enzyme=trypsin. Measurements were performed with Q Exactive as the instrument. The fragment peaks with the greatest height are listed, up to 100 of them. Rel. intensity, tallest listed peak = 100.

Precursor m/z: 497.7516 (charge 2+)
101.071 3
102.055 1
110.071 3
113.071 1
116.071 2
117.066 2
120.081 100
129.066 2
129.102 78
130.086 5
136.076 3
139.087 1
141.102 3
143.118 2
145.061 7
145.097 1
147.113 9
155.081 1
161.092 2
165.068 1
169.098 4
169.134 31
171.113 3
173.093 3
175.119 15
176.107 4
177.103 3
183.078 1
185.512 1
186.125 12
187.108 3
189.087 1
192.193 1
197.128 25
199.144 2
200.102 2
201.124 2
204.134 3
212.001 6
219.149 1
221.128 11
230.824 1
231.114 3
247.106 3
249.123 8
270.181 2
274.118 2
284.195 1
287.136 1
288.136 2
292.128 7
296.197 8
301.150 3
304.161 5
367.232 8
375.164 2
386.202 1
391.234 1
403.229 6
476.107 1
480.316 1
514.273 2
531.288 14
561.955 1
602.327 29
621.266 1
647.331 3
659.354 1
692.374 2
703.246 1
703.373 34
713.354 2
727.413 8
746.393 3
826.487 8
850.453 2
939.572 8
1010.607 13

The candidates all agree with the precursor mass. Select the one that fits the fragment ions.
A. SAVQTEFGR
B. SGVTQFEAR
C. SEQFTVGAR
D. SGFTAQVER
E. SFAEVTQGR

D, that is, SGFTAQVER. Per candidate, the matched b and y ions number 2 for A, 3 for B, 1 for C, 8 for D and 1 for E.

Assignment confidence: firm, 99%
Peak annotations: 101.071 [imm. Q]; 102.055 [imm. E]; 117.066 [a2]; 120.081 [imm. F]; 145.061 [b2]; 145.097 [int TA-CO]; 155.081 [int TA-H2O]; 173.093 [int TA]; 175.119 [y1]; 200.102 [int AQ]; 221.128 [int FT-CO]; 231.114 [int FT-H2O]; 249.123 [int FT]; 274.118 [b3-H2O]; 287.136 [y2-NH3]; 292.128 [b3]; 301.150 [int TAQ]; 304.161 [y2]; 375.164 [b4-H2O]; 386.202 [y3-NH3]; 403.229 [y3]; 531.288 [y4]; 602.327 [y5]; 703.373 [y6]